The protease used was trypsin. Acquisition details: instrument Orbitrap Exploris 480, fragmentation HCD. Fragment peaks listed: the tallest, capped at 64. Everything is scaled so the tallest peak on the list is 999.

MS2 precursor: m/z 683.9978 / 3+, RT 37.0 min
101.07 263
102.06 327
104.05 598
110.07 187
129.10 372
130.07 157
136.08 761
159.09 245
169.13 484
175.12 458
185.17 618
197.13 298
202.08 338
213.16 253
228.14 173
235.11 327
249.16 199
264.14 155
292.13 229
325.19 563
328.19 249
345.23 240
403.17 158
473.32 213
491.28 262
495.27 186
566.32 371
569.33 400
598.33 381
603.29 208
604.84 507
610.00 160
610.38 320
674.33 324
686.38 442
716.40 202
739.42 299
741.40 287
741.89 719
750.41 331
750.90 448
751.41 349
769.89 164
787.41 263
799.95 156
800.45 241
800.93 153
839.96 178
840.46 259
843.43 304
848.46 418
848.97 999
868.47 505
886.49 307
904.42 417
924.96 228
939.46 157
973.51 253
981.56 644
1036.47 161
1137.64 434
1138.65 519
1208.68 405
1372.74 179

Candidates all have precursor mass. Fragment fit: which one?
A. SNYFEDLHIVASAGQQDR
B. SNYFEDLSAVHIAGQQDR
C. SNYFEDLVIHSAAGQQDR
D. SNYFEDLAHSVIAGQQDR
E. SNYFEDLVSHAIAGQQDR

Answer: D, SNYFEDLAHSVIAGQQDR. The matched b and y ions number 7 for A, 8 for B, 7 for C, 10 for D and 8 for E.

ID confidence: very strong
Fragment matches:
  101.07 immonium Q
  102.06 immonium E
  110.07 immonium H
  136.08 immonium Y
  175.12 y1
  202.08 b2
  603.29 y5
  674.33 y6
  769.89 y14^2
  787.41 y7
  843.43 y15^2
  868.47 y8-18
  886.49 y8
  924.96 y16^2
  973.51 y9
Likely interfering peptide: VIDFGGWEMPVQYAGVIEEHKAVR/4 at m/z 683.35, with b2 213.16, b3 328.19, y3 345.23, y4 473.32, y8 981.56, y11 1208.68